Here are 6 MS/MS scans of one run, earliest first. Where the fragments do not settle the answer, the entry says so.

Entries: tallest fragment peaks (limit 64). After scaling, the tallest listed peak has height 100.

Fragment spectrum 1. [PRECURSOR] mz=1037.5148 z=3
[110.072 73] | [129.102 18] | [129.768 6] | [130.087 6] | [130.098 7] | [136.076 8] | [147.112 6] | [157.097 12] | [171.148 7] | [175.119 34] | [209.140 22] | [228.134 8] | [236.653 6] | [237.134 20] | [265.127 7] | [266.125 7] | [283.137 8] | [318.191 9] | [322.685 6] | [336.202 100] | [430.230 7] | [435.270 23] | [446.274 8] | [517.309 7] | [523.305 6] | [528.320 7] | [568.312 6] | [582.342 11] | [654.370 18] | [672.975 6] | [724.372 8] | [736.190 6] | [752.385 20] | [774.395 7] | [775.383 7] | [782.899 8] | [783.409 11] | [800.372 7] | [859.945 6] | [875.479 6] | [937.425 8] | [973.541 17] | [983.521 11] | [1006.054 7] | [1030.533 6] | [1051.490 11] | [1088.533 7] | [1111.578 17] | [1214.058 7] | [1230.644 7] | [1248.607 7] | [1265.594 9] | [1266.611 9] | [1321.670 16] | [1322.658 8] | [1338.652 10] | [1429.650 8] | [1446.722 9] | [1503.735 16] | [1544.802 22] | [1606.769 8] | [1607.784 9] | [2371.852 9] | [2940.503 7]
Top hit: unknown

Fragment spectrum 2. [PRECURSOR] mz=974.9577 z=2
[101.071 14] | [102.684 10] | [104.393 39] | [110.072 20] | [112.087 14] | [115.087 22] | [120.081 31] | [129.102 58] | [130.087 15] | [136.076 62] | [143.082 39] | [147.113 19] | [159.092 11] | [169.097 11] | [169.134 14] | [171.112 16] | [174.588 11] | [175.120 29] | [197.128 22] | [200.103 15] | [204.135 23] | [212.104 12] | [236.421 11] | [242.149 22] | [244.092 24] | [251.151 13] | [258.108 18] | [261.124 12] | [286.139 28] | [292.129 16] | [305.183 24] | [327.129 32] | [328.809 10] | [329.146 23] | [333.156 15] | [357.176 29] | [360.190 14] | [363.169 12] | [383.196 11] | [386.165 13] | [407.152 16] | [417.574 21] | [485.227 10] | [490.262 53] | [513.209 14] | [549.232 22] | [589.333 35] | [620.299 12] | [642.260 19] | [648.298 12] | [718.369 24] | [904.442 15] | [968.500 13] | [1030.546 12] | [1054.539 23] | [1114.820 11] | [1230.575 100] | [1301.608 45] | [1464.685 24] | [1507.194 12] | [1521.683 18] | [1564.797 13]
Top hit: AAVDAGYAPNDWQ(+0.98)VGQTGK (confident, 98%)
PTMs: deamidation on Q13
Chemical formula: C85H125N23O30
Precursor mass error: +2.3 ppm
Taxon: Bordetella bronchiseptica
Peak labels:
[101.071 14] (immonium Q) | [102.684 10] (none) | [104.393 39] (none) | [110.072 20] (none) | [112.087 14] (none) | [115.087 22] (a2) | [120.081 31] (none) | [129.102 58] (y1-H2O) | [130.087 15] (y1-NH3) | [136.076 62] (immonium Y) | [143.082 39] (b2) | [147.113 19] (y1) | [159.092 11] (immonium W) | [169.097 11] (internal AP) | [169.134 14] (none) | [171.112 16] (internal AV) | [174.588 11] (none) | [175.120 29] (none) | [197.128 22] (none) | [200.103 15] (none) | [204.135 23] (y2) | [212.104 12] (internal PN) | [236.421 11] (none) | [242.149 22] (b3) | [244.092 24] (internal DAG) | [251.151 13] (none) | [258.108 18] (none) | [261.124 12] (none) | [286.139 28] (internal AVD) | [292.129 16] (internal AGY) | [305.183 24] (y3) | [327.129 32] (internal PND) | [328.809 10] (none) | [329.146 23] (none) | [333.156 15] (none) | [357.176 29] (b4) | [360.190 14] (none) | [363.169 12] (internal AGYA) | [383.196 11] (none) | [386.165 13] (none) | [407.152 16] (none) | [417.574 21] (none) | [485.227 10] (b6) | [490.262 53] (y5) | [513.209 14] (internal PNDW) | [549.232 22] (none) | [589.333 35] (y6) | [620.299 12] (a7) | [642.260 19] (none) | [648.298 12] (b7) | [718.369 24] (y7) | [904.442 15] (y8) | [968.500 13] (none) | [1030.546 12] (none) | [1054.539 23] (none) | [1114.820 11] (none) | [1230.575 100] (y11) | [1301.608 45] (y12) | [1464.685 24] (y13) | [1507.194 12] (none) | [1521.683 18] (y14) | [1564.797 13] (none)

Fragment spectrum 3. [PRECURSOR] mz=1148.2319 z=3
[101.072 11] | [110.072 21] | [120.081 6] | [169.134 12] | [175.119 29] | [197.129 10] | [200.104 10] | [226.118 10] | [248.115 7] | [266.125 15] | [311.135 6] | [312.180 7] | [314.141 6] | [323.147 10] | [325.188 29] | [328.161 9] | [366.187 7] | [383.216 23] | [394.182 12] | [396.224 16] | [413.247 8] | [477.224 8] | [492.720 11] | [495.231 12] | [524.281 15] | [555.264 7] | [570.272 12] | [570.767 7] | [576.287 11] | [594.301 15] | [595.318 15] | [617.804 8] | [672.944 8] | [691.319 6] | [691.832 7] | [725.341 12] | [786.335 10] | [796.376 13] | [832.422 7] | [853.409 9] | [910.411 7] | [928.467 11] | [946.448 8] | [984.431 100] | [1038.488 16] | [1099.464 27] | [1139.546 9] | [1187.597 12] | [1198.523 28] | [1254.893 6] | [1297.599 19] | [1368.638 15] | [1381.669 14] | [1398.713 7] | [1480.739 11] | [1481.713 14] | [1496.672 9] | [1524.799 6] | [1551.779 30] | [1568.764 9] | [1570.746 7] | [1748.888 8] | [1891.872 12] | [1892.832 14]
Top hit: GAHGATVMAGGQTIEVAPVQAQAVVDPTGC(+71.04)GDAHR (likely, 75%)
Peak labels:
[101.072 11] (a2) | [110.072 21] (immonium H) | [120.081 6] (none) | [169.134 12] (internal PV-CO) | [175.119 29] (y1) | [197.129 10] (internal PV) | [200.104 10] (internal QA) | [226.118 10] (none) | [248.115 7] (b6++) | [266.125 15] (b3) | [311.135 6] (none) | [312.180 7] (y2) | [314.141 6] (none) | [323.147 10] (b4) | [325.188 29] (internal PVQ) | [328.161 9] (internal QAQ) | [366.187 7] (y3-NH3) | [383.216 23] (y3) | [394.182 12] (b5) | [396.224 16] (internal APVQ) | [413.247 8] (none) | [477.224 8] (b6-H2O) | [492.720 11] (y9++) | [495.231 12] (b6) | [524.281 15] (internal PVQAQ) | [555.264 7] (y5) | [570.272 12] (b13++) | [570.767 7] (none) | [576.287 11] (b7-H2O) | [594.301 15] (b7) | [595.318 15] (internal PVQAQA) | [617.804 8] (b14-H2O++) | [672.944 8] (none) | [691.319 6] (b15++) | [691.832 7] (none) | [725.341 12] (b8) | [786.335 10] (y7) | [796.376 13] (b9) | [832.422 7] (none) | [853.409 9] (b10) | [910.411 7] (b11) | [928.467 11] (none) | [946.448 8] (y18++) | [984.431 100] (y9) | [1038.488 16] (b12) | [1099.464 27] (y10) | [1139.546 9] (b13) | [1187.597 12] (none) | [1198.523 28] (y11) | [1254.893 6] (none) | [1297.599 19] (y12) | [1368.638 15] (y13) | [1381.669 14] (b15) | [1398.713 7] (none) | [1480.739 11] (b16) | [1481.713 14] (none) | [1496.672 9] (y14) | [1524.799 6] (none) | [1551.779 30] (b17) | [1568.764 9] (none) | [1570.746 7] (none) | [1748.888 8] (none) | [1891.872 12] (y18) | [1892.832 14] (none)

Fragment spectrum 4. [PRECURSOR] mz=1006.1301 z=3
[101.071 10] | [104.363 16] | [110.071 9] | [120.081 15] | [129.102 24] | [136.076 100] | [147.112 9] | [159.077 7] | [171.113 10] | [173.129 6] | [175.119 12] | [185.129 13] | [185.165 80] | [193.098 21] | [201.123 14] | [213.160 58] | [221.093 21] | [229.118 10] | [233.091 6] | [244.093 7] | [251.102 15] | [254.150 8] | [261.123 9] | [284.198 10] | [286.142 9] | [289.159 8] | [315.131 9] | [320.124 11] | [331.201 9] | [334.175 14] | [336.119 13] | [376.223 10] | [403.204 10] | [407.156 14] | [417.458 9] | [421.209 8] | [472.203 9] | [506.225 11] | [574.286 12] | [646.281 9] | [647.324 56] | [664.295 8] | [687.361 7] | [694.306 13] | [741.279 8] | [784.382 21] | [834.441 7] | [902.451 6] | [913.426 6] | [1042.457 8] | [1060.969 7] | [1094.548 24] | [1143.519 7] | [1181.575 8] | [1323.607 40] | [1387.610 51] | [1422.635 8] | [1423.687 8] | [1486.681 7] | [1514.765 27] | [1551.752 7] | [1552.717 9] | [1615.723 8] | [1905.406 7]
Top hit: LVYSSSASVYGDAVEVPM(+15.99)TEEHPFNNR via the M+2 peak (confident, 99%)
PTMs: oxidation on M18
Chemical formula: C131H196N34O46S
Taxon: Bordetella bronchiseptica
Peak labels:
[101.071 10] (none) | [104.363 16] (none) | [110.071 9] (immonium H) | [120.081 15] (immonium F) | [129.102 24] (none) | [136.076 100] (immonium Y) | [147.112 9] (none) | [159.077 7] (internal SA) | [171.113 10] (internal AV) | [173.129 6] (none) | [175.119 12] (y1) | [185.129 13] (none) | [185.165 80] (a2) | [193.098 21] (internal YG-CO) | [201.123 14] (internal VE-CO) | [213.160 58] (b2) | [221.093 21] (internal YG) | [229.118 10] (internal VE) | [233.091 6] (internal YS-H2O) | [244.093 7] (internal GDA) | [251.102 15] (internal YS) | [254.150 8] (none) | [261.123 9] (none) | [284.198 10] (none) | [286.142 9] (internal DAV) | [289.159 8] (y2) | [315.131 9] (none) | [320.124 11] (none) | [331.201 9] (none) | [334.175 14] (none) | [336.119 13] (internal YGD) | [376.223 10] (b3) | [403.204 10] (y3) | [407.156 14] (internal YGDA) | [417.458 9] (none) | [421.209 8] (internal ASVY) | [472.203 9] (none) | [506.225 11] (none) | [574.286 12] (none) | [646.281 9] (none) | [647.324 56] (y5) | [664.295 8] (none) | [687.361 7] (none) | [694.306 13] (y11++) | [741.279 8] (none) | [784.382 21] (y6) | [834.441 7] (none) | [902.451 6] (none) | [913.426 6] (y7) | [1042.457 8] (y8) | [1060.969 7] (y18++) | [1094.548 24] (none) | [1143.519 7] (y9) | [1181.575 8] (none) | [1323.607 40] (y11-CH4SO) | [1387.610 51] (y11) | [1422.635 8] (none) | [1423.687 8] (none) | [1486.681 7] (y12) | [1514.765 27] (none) | [1551.752 7] (none) | [1552.717 9] (none) | [1615.723 8] (y13) | [1905.406 7] (none)

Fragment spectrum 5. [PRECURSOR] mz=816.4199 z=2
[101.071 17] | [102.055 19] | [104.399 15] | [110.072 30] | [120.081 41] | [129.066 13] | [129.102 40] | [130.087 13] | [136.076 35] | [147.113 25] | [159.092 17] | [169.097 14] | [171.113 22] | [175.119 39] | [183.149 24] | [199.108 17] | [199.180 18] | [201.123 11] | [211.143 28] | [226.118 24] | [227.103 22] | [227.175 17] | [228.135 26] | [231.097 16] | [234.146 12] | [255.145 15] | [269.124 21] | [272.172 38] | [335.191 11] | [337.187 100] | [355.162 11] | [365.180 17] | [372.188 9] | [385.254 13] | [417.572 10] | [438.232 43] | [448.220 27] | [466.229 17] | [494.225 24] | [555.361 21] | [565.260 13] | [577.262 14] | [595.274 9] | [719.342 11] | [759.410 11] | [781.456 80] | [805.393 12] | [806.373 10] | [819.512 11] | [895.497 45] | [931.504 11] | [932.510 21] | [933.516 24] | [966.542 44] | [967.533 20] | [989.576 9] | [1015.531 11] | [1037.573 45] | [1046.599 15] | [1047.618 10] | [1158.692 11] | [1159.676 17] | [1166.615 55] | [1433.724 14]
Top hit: TPD(-18.01)GIEAANPEGLIPR (probable, 85%)
PTMs: dehydration on D3
Chemical formula: C71H114N20O24
Precursor mass error: -3.8 ppm
Taxon: Bordetella bronchiseptica
Peak labels:
[101.071 17] (none) | [102.055 19] (immonium E) | [104.399 15] (none) | [110.072 30] (none) | [120.081 41] (none) | [129.066 13] (none) | [129.102 40] (none) | [130.087 13] (none) | [136.076 35] (none) | [147.113 25] (none) | [159.092 17] (none) | [169.097 14] (none) | [171.113 22] (a2) | [175.119 39] (y1) | [183.149 24] (none) | [199.108 17] (b2) | [199.180 18] (none) | [201.123 11] (none) | [211.143 28] (none) | [226.118 24] (none) | [227.103 22] (none) | [227.175 17] (none) | [228.135 26] (none) | [231.097 16] (none) | [234.146 12] (none) | [255.145 15] (y2-NH3) | [269.124 21] (none) | [272.172 38] (y2) | [335.191 11] (none) | [337.187 100] (none) | [355.162 11] (none) | [365.180 17] (internal PD(-18.01)GI) | [372.188 9] (none) | [385.254 13] (y3) | [417.572 10] (none) | [438.232 43] (a5) | [448.220 27] (b5-H2O) | [466.229 17] (b5) | [494.225 24] (internal PD(-18.01)GIE) | [555.361 21] (y5) | [565.260 13] (internal PD(-18.01)GIEA) | [577.262 14] (b6-H2O) | [595.274 9] (b6) | [719.342 11] (b8-H2O) | [759.410 11] (none) | [781.456 80] (y7) | [805.393 12] (none) | [806.373 10] (none) | [819.512 11] (none) | [895.497 45] (y8) | [931.504 11] (none) | [932.510 21] (none) | [933.516 24] (none) | [966.542 44] (y9) | [967.533 20] (none) | [989.576 9] (none) | [1015.531 11] (none) | [1037.573 45] (y10) | [1046.599 15] (none) | [1047.618 10] (none) | [1158.692 11] (none) | [1159.676 17] (none) | [1166.615 55] (y11) | [1433.724 14] (none)

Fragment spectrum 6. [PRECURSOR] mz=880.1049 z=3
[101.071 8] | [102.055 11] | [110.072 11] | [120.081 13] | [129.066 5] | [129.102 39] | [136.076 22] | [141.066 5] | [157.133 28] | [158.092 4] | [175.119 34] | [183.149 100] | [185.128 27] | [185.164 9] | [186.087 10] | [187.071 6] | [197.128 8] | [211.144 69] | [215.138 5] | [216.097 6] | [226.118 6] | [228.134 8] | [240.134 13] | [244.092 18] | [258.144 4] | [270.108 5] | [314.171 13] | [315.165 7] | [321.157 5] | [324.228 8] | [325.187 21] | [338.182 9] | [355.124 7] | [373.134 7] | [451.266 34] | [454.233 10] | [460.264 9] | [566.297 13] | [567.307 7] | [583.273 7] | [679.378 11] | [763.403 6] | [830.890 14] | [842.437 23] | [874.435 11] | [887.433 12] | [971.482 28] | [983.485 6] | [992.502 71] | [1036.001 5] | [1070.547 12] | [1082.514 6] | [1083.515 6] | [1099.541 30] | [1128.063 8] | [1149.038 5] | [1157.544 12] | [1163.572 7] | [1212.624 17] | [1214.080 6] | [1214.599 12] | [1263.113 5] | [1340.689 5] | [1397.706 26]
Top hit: IPINEEGTEEKGQIQEYLDLYR via the M+1 peak (confident, 99%)
PTMs: none
Chemical formula: C116H181N29O41
Taxon: Bordetella bronchiseptica
Peak labels:
[101.071 8] (immonium Q) | [102.055 11] (immonium E) | [110.072 11] (none) | [120.081 13] (none) | [129.066 5] (none) | [129.102 39] (none) | [136.076 22] (immonium Y) | [141.066 5] (none) | [157.133 28] (none) | [158.092 4] (y1-NH3) | [175.119 34] (y1) | [183.149 100] (a2) | [185.128 27] (none) | [185.164 9] (none) | [186.087 10] (internal GQ) | [187.071 6] (internal EG) | [197.128 8] (none) | [211.144 69] (b2) | [215.138 5] (none) | [216.097 6] (internal NE-CO) | [226.118 6] (none) | [228.134 8] (internal IN) | [240.134 13] (internal EK-H2O) | [244.092 18] (internal NE) | [258.144 4] (internal EK) | [270.108 5] (none) | [314.171 13] (none) | [315.165 7] (internal EKG) | [321.157 5] (y2-NH3) | [324.228 8] (b3) | [325.187 21] (internal PIN) | [338.182 9] (y2) | [355.124 7] (internal NEE-H2O) | [373.134 7] (internal NEE) | [451.266 34] (y3) | [454.233 10] (none) | [460.264 9] (none) | [566.297 13] (y4) | [567.307 7] (b5) | [583.273 7] (internal PINEE) | [679.378 11] (y5) | [763.403 6] (y12++) | [830.890 14] (none) | [842.437 23] (y6) | [874.435 11] (none) | [887.433 12] (none) | [971.482 28] (y7) | [983.485 6] (none) | [992.502 71] (none) | [1036.001 5] (y17++) | [1070.547 12] (none) | [1082.514 6] (y8-NH3) | [1083.515 6] (y8-NH3 iso1) | [1099.541 30] (y8) | [1128.063 8] (none) | [1149.038 5] (y19-NH3++) | [1157.544 12] (y19++) | [1163.572 7] (none) | [1212.624 17] (y9) | [1214.080 6] (y20++) | [1214.599 12] (none) | [1263.113 5] (none) | [1340.689 5] (y10) | [1397.706 26] (y11)

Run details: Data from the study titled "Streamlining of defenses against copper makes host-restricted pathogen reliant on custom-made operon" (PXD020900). Material from Bordetella bronchiseptica was analysed. French press lysis; ultracentrifugation into soluble and insoluble fractions; short SDS-PAGE stacking, one gel slice per sample, in-gel trypsin digestion; nanoLC C18 500 mm, 170 min gradient; Q Exactive HCD top-15 DDA. Sample details: material: cells; medium: Stainer-Scholte medium. Proteolysis: trypsin. Which instrument? Q Exactive.